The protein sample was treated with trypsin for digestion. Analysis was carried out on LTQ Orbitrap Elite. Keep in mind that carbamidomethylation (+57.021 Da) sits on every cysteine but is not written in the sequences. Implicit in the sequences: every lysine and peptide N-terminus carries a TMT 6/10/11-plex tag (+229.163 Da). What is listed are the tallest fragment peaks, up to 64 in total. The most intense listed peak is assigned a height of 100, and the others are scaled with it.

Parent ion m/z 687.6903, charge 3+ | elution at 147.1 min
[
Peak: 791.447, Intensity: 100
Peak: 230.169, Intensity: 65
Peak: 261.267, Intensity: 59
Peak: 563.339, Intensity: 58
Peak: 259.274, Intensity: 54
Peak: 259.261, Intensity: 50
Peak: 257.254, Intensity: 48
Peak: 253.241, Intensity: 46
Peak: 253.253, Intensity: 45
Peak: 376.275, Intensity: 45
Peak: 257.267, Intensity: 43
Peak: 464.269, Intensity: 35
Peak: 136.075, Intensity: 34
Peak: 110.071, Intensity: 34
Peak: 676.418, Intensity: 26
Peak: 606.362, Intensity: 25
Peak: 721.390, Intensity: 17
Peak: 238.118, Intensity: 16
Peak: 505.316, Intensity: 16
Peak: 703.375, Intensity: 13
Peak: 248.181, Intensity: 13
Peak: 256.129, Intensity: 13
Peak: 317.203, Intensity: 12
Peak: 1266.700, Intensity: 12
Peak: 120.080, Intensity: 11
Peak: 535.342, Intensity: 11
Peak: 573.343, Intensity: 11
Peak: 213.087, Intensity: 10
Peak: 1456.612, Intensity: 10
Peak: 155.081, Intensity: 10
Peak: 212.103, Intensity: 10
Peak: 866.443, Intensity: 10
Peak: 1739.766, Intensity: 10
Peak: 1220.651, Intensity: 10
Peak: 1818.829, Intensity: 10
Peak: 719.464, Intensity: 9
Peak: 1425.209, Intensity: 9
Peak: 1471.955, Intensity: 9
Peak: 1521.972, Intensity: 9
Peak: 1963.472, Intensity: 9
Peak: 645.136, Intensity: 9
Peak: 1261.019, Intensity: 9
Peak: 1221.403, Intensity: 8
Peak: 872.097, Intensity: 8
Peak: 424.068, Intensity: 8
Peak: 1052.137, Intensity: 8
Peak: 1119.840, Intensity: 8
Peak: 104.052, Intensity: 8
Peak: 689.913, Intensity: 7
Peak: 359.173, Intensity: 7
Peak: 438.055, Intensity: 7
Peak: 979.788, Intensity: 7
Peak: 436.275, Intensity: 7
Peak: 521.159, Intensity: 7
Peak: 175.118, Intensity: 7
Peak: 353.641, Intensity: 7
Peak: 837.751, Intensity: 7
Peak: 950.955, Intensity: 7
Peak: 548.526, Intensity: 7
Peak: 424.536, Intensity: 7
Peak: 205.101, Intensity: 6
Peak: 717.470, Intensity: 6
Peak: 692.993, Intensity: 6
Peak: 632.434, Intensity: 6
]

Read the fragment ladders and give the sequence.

Precursor at m/z 687.6903 and 3+, hence neutral mass 2060.049 Da.

y ladder as read from the C-terminus, with water plus a proton (19.018) as the base:
y1 376.275: +357.257 = K(+229.16)
y2 505.316: +129.041 = E
y3 606.362: +101.046 = T
y4 721.390: +115.028 = D
MH+ minus the last y ion: 1339.67 = a gap (residues unknown)

b series | from N-terminus | start H+ (1.007):
b1 317.203: +316.196 = S with the terminal +229.16
b2 464.269: +147.066 = F
b3 563.339: +99.070 = V
b4 676.418: +113.079 = L/I
b5 791.447: +115.029 = D

Given the precursor mass, the b ion at 791.447 and the y ion at 721.390 break bonds that are 549.23 apart: a gap (residues unknown)

What the steps support is SFVLD[549.23]DTEK; they leave the rest open. Each L may be isoleucine.

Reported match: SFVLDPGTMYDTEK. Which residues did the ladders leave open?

PGTMY weighs 549.226, for the gap of 549.23.
Total: 2060.054 Da calculated, 2060.049 Da from the precursor.

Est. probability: 0.99
Annotation:
376.275	y1
505.316	y2
606.362	y3
721.390	y4
317.203	b1
464.269	b2
563.339	b3
676.418	b4
791.447	b5
703.375	y4-H2O
866.443	y5-H2O
436.275	a2
535.342	a3
238.118	internal-PGT-H2O
256.129	internal-PGT
104.052	M immonium
120.080	F immonium
136.075	Y immonium
230.169	cleaved tag